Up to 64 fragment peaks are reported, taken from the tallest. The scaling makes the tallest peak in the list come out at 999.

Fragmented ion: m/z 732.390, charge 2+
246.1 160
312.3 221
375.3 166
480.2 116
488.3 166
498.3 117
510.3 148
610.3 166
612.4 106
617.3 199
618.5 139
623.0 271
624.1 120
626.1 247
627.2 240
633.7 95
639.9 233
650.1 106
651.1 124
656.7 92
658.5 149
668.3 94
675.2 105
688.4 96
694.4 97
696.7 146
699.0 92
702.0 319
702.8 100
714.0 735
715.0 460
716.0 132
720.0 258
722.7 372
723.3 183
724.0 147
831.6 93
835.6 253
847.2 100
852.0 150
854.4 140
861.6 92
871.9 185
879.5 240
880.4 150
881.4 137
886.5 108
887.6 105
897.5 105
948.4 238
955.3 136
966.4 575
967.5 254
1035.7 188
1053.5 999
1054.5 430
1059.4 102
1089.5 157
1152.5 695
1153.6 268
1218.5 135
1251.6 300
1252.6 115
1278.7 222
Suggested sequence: VLVVSSFDELEAR (0.99)
PTMs: none | Molecular formula: C65H106N16O22 | Theoretical neutral mass: 1462.7668 Da | Backbone bonds with an ion: 9 of 12 | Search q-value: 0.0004 | Source protein: Carboxypeptidase Q (KP509_15G019300, A0A8T2T3J2) | Organism: Ceratopteris richardii | Measured neutral mass: 1462.765 Da | Residues whose order the peaks leave open: V1-L2, F7-D8, A12-R13
Interpreted peaks: {"y_2": 246.1, "b_3": 312.3, "y_3": 375.3, "y_4": 488.3, "b_5": 498.3, "y_5": 617.3, "precursor-H2O++": 723.3, "y_7": 879.5, "y_7 M+1": 880.4, "y_8": 966.4, "y_8 M+1": 967.5, "y_9": 1053.5, "y_9 M+1": 1054.5, "b_10": 1089.5, "y_10": 1152.5, "y_10 M+1": 1153.6, "y_11": 1251.6, "y_11 M+1": 1252.6}

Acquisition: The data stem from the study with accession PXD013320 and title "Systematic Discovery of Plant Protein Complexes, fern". The sample was taken from Ceratopteris richardii. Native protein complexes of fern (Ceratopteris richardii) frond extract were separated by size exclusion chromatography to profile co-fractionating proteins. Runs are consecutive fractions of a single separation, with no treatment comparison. Experimental condition: run type: fraction series; material: frond extract; extract: native extract, size exclusion chromatography. Digestion was done with trypsin. Data were collected on Orbitrap Fusion. Expect fragment mass errors of up to 0.5 m/z.